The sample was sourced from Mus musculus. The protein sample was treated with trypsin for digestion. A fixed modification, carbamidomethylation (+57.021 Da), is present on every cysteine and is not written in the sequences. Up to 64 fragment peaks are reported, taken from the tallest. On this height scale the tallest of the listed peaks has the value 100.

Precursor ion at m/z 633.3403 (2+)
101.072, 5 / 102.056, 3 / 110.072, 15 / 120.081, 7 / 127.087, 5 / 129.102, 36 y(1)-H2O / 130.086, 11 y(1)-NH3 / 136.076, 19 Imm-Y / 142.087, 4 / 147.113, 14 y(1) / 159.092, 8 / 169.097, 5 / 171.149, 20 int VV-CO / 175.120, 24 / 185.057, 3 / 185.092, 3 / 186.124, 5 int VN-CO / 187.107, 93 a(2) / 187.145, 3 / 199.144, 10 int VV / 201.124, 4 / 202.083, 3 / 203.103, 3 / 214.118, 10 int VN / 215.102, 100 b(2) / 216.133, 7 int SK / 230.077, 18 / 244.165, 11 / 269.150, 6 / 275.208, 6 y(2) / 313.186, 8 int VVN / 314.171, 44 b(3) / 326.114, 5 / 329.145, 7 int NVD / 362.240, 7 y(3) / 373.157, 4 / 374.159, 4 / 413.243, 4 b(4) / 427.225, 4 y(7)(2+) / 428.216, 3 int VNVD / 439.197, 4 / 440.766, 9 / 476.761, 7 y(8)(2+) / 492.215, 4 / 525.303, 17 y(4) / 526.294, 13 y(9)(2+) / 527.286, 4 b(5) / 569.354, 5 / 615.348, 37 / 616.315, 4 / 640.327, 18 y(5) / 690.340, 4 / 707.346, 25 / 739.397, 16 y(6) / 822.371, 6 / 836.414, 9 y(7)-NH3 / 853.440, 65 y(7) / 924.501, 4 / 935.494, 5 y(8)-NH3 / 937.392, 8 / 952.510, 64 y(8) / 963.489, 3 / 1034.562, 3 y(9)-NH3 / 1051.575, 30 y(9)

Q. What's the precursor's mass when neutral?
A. 1264.666 Da [(m/z − 1.00728) × 2].

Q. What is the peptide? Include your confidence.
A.
1. DVVVNVDYSKK (very high)